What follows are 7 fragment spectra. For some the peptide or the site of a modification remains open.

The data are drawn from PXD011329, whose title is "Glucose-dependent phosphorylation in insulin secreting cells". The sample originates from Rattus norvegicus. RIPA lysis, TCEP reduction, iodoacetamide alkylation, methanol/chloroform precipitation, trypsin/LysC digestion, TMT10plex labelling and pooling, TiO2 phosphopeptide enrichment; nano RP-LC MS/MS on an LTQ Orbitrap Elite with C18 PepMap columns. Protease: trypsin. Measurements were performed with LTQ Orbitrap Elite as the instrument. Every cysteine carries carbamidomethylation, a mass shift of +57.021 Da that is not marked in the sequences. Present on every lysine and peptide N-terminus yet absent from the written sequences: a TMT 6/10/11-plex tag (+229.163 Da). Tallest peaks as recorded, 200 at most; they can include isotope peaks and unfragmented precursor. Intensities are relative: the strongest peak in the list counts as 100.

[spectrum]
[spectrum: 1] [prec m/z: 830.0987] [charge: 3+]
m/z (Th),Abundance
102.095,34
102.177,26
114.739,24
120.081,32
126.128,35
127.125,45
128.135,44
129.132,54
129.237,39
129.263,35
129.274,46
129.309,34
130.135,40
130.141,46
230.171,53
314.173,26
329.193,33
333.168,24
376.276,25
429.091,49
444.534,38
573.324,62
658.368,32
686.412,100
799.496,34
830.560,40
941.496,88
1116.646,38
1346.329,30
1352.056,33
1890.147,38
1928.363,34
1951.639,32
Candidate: AASNIIFSNGDLDPWAGGGIQR, about even
Fragment matches:
686.412,b5
941.496,y9
573.324,b4
129.132,reporter
230.171,tag ion
130.141,reporter
127.125,reporter
128.135,reporter
130.135,reporter
126.128,reporter
799.496,b6
120.081,imm(F)
658.368,y7

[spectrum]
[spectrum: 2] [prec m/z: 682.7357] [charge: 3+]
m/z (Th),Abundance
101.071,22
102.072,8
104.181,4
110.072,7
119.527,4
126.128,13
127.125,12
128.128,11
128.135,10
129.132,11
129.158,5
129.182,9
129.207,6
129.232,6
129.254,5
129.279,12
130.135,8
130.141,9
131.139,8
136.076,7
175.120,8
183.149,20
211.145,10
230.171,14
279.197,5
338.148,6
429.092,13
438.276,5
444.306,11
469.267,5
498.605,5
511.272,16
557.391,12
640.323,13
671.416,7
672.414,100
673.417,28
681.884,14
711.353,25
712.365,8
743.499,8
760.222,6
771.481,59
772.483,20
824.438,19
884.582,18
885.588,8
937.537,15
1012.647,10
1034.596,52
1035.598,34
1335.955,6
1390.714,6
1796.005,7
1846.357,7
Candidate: TLIDVLQPLIAEHQAR, almost certain
Molecular formula: C89[13C]4H157N24[15N]O26
Mass error: +0.8 ppm
Share of listed intensity explained: 80%
Bonds covered: 12 of 15
Protein: Tryptophan--tRNA ligase, cytoplasmic (Wars1, Q6P7B0)
Fragment matches:
672.414,b4
771.481,b5
1034.596,y9
1035.598,y9 iso1
673.417,b4 iso1
711.353,y6
101.071,imm(Q)
183.149,int(PL-CO)
772.483,b5 iso1
824.438,y7
884.582,b6
511.272,y4
937.537,y8
230.171,tag ion
126.128,reporter
640.323,y5
557.391,b3
127.125,reporter
129.132,reporter
444.306,b2
128.128,reporter
128.135,reporter
1012.647,b7
211.145,int(PL)
130.141,reporter
885.588,b6 iso1
130.135,reporter
131.139,reporter
175.120,y1
110.072,imm(H)
338.148,int(AEH)
469.267,y8++
438.276,int(VLQP)

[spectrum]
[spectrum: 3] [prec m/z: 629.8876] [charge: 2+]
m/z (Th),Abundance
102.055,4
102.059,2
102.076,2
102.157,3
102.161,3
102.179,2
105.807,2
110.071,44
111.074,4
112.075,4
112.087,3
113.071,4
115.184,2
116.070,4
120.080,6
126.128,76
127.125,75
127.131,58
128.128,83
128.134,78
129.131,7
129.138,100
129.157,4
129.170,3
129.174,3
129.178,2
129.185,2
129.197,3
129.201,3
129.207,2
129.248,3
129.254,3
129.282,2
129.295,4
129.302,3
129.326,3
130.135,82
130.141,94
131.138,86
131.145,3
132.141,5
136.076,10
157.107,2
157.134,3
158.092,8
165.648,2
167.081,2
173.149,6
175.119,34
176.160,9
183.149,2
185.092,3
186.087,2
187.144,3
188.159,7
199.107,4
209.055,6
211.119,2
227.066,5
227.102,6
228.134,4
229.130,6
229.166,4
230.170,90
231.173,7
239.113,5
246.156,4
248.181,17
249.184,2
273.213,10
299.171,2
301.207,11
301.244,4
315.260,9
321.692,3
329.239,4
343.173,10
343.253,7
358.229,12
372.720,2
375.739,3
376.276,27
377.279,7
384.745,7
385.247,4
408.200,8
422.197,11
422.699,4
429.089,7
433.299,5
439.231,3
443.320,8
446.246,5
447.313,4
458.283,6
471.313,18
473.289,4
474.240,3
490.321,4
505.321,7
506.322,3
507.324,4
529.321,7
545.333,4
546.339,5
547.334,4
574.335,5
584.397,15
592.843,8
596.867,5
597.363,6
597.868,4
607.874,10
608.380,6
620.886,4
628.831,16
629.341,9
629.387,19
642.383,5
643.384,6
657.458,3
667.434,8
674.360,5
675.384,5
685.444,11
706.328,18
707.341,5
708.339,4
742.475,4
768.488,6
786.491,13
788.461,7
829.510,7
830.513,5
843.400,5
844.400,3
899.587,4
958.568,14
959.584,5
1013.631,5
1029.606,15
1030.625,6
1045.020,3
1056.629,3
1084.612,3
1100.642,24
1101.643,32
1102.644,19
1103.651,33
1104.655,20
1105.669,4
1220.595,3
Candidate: AGILTTLNAR, almost certain
Molecular formula: C52[13C]4H100N15[15N]O16
Mass error: -0.1 ppm
Share of listed intensity explained: 59%
Bonds covered: 8 of 9
Protein: DNA replication licensing factor MCM7 (Mcm7, A6KSS8)
Fragment matches:
129.138,reporter
130.141,reporter
230.170,tag ion
131.138,reporter
128.128,reporter
130.135,reporter
128.134,reporter
126.128,reporter
127.125,reporter
127.131,reporter
175.119,y1
471.313,b3
584.397,b4
958.568,y9
786.491,b6
358.229,b2
301.207,b1
685.444,b5
273.213,a1
343.173,y3-NH3
443.320,a3
158.092,y1-NH3
667.434,b5-H2O
788.461,y7
231.173,tag ion iso1
129.131,reporter
229.130,y2-NH3
768.488,b6-H2O
132.141,reporter iso1
574.335,y5
675.384,y6
246.156,y2
385.247,int(GILT)
620.886,prec-H2O++
112.087,imm(R-NH3)
131.145,reporter
157.107,y1-H2O
299.171,int(LNA)

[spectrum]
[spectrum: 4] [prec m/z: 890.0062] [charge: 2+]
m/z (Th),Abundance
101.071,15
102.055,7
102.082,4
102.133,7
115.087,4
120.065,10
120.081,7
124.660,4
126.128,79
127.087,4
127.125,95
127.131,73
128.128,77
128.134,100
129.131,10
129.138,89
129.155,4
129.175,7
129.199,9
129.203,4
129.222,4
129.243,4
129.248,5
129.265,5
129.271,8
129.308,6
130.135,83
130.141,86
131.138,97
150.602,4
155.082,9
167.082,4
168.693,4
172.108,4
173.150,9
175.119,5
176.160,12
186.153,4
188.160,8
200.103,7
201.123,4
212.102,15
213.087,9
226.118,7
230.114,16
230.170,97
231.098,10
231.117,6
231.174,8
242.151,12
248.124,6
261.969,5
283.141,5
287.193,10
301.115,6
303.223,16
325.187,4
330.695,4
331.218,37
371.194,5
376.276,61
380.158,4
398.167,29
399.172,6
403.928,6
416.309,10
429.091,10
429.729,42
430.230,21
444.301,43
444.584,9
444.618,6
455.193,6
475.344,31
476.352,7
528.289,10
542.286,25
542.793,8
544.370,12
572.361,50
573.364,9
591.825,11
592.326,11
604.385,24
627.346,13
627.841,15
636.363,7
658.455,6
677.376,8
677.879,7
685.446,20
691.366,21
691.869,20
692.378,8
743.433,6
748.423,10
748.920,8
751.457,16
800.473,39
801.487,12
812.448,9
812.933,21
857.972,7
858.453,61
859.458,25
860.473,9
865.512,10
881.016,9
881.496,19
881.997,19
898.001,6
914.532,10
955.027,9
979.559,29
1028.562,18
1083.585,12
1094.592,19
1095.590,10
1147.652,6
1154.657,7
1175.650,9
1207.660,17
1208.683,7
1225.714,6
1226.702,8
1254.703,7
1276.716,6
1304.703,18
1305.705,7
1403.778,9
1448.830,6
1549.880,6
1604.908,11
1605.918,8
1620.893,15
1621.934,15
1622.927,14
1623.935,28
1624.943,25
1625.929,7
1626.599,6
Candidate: TLQLDNNFEVK, almost certain
Molecular formula: C74[13C]8H133N17[15N]2O24
Mass error: -0.1 ppm
Share of listed intensity explained: 55%
Bonds covered: 9 of 10
Protein: Pre-mRNA-processing factor 19 (Prpf19, Q9JMJ4)
Fragment matches:
128.134,reporter
131.138,reporter
230.170,tag ion
127.125,reporter
129.138,reporter
130.141,reporter
130.135,reporter
126.128,reporter
128.128,reporter
127.131,reporter
376.276,y1
572.361,b3
444.301,b2
800.473,b5
331.218,b1
475.344,y2
604.385,y3
685.446,b4
881.997,prec-NH3++ iso1
881.496,prec-NH3++
1028.562,b7
1207.660,y8
751.457,y4
303.223,a1
101.071,imm(Q)
544.370,a3
416.309,a2
129.131,reporter
573.364,b3 iso1
231.174,tag ion iso1
476.352,y2 iso1
102.055,imm(E)
120.081,imm(F)

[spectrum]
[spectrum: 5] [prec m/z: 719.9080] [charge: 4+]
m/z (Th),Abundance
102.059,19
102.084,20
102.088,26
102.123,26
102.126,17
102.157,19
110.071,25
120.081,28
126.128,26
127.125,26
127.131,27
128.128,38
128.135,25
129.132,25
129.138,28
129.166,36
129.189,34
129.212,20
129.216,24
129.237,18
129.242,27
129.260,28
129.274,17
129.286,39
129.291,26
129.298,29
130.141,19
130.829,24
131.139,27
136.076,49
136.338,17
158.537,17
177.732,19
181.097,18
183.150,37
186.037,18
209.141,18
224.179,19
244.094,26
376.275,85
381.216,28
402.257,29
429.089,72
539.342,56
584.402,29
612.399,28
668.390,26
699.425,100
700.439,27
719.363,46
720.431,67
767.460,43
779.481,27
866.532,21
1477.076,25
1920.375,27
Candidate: ATPLSPTVTLSMSADVPLVVEYK, highly likely
Molecular formula: C125[13C]8H220N26[15N]2O39S
Mass error: +0.2 ppm
Share of listed intensity explained: 41%
Bonds covered: 8 of 22
Protein: Proliferating cell nuclear antigen (Pcna, P04961)
Fragment matches:
699.425,b5
376.275,y1
539.342,y2
136.076,imm(Y)
767.460,y4
128.128,reporter
402.257,b2
584.402,a4
129.138,reporter
612.399,b4
127.131,reporter
131.139,reporter
127.125,reporter
668.390,y3
126.128,reporter
128.135,reporter
129.132,reporter
866.532,y5
130.141,reporter

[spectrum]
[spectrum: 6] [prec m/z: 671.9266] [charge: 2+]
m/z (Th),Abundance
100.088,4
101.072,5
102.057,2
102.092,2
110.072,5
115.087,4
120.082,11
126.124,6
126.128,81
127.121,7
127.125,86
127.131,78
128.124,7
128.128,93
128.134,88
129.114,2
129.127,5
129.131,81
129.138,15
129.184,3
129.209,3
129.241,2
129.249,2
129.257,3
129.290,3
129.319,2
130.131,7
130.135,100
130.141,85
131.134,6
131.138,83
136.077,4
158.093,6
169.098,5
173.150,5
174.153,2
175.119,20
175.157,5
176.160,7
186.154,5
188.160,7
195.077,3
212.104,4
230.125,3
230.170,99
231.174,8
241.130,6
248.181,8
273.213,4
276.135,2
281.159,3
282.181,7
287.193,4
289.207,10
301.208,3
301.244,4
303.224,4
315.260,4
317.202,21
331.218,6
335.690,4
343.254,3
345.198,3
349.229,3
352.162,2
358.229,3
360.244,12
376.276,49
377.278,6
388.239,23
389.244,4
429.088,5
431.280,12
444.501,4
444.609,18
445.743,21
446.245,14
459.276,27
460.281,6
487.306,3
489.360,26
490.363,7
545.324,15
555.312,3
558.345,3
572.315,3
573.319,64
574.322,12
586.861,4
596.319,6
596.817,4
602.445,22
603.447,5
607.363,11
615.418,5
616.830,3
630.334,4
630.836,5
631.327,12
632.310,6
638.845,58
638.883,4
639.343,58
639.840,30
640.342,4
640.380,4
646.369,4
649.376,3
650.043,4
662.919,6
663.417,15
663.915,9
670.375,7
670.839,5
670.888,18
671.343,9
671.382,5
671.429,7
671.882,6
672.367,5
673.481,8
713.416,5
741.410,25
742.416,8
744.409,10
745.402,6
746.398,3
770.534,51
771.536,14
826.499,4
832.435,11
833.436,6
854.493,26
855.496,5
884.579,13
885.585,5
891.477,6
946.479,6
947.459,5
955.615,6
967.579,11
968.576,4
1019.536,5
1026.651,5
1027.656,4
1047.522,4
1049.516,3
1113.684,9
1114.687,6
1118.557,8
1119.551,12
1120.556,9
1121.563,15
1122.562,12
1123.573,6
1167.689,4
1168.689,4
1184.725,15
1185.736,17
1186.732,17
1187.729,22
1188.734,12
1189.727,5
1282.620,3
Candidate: SAANPALLK, almost certain
Molecular formula: C55[13C]8H109N13[15N]2O16
Mass error: +0.0 ppm
Share of listed intensity explained: 65%
Bonds covered: 7 of 8
Protein: Nuclear pore complex protein Nup88 (Nup88, O08658)
Fragment matches:
130.135,reporter
230.170,tag ion
128.128,reporter
128.134,reporter
127.125,reporter
130.141,reporter
131.138,reporter
126.128,reporter
129.131,reporter
127.131,reporter
573.319,b4
770.534,y5
376.276,y1
459.276,b3
854.493,b7
489.360,y2
741.410,b6
388.239,b2
602.445,y3
317.202,b1
129.138,reporter
663.417,prec-NH3++
545.324,a4
771.536,y5 iso1
884.579,y6
574.322,b4 iso1
431.280,a3
360.244,a2
967.579,b8
289.207,a1
663.915,prec-NH3++ iso1
231.174,tag ion iso1
742.416,b6 iso1
127.121,reporter
128.124,reporter
130.131,reporter
282.181,int(PAL)
490.363,y2 iso1
131.134,reporter
126.124,reporter
662.919,prec-H2O++
955.615,y7
460.281,b3 iso1
377.278,y1 iso1
129.127,reporter
603.447,y3 iso1
885.585,y6 iso1
713.416,a6
855.496,b7 iso1
1026.651,y8
826.499,a7
1027.656,y8 iso1
968.576,b8 iso1
389.244,b2 iso1
555.312,b4-H2O

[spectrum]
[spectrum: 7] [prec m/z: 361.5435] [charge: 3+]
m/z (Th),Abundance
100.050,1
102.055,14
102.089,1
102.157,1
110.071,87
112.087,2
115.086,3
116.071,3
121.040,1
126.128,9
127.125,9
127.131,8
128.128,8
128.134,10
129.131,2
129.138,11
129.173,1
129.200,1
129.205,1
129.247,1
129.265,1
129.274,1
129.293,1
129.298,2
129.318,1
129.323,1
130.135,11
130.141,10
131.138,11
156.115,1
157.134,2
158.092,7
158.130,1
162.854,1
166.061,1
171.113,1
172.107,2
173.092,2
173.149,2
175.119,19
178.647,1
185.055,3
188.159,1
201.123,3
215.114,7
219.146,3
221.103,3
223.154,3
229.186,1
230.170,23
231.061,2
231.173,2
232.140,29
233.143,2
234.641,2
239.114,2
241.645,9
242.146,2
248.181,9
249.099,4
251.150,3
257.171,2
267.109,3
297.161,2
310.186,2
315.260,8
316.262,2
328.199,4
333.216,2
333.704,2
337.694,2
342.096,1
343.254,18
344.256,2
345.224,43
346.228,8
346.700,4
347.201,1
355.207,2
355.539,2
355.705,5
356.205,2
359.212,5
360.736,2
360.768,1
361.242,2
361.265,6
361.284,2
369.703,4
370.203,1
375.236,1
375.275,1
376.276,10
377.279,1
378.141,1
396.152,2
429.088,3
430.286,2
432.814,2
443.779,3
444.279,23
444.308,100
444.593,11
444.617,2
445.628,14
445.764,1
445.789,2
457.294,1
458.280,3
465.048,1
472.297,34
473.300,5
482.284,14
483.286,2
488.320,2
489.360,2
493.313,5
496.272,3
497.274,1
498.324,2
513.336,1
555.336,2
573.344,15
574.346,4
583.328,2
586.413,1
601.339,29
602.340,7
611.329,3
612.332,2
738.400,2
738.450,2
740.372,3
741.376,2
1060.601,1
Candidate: LEEHLGR, almost certain
Molecular formula: C44[13C]4H80N13[15N]O14
Mass error: +0.3 ppm
Share of listed intensity explained: 63%
Bonds covered: 6 of 6
Protein: Coronin-1B (Coro1b, O89046)
Fragment matches:
110.071,imm(H)
345.224,y3
472.297,b2
232.140,y2
601.339,b3
230.170,tag ion
175.119,y1
343.254,b1
573.344,a3
482.284,y4
102.055,imm(E)
130.135,reporter
129.138,reporter
131.138,reporter
130.141,reporter
128.134,reporter
127.125,reporter
126.128,reporter
241.645,y4++
128.128,reporter
315.260,a1
127.131,reporter
346.228,y3 iso1
158.092,y1-NH3
215.114,y2-NH3
602.340,b3 iso1
473.300,b2 iso1
574.346,a3 iso1
249.099,int(EH-H2O)
369.703,b4++
328.199,y3-NH3
223.154,int(HL-CO)
267.109,int(EH)
740.372,y6
611.329,y5
251.150,int(HL)
344.256,b1 iso1
297.161,y5-H2O++
483.286,y4 iso1
231.173,tag ion iso1
112.087,imm(R-NH3)
741.376,y6 iso1
233.143,y2 iso1
129.131,reporter
242.146,y4++ iso1
583.328,b3-H2O
738.400,b4
612.332,y5 iso1
316.262,a1 iso1
239.114,int(EH-CO)
396.152,int(EEH)
171.113,int(LG)
378.141,int(EEH-H2O)
370.203,b4++ iso1